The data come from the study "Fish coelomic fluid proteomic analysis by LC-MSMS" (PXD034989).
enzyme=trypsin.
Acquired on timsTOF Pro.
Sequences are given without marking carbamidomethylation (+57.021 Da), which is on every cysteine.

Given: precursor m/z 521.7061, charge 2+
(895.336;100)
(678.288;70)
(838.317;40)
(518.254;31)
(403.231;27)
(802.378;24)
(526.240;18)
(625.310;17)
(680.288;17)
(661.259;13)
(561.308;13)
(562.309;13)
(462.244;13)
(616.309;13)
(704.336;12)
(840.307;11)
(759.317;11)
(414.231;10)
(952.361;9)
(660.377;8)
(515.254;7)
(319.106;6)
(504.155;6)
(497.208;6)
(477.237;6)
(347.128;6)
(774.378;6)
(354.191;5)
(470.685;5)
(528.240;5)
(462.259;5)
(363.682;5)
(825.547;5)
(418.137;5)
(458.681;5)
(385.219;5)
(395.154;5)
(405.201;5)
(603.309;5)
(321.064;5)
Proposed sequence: FGCCDLDR (50%); FGCCDIDR (50%)
Measured neutral mass: 1041.398 Da
Identified fragments (top candidate): 385.22 -> y3-H2O | 403.23 -> y3 | 518.25 -> y4 | 661.26 -> y5-NH3 | 678.29 -> y5 | 838.32 -> y6 | 895.34 -> y7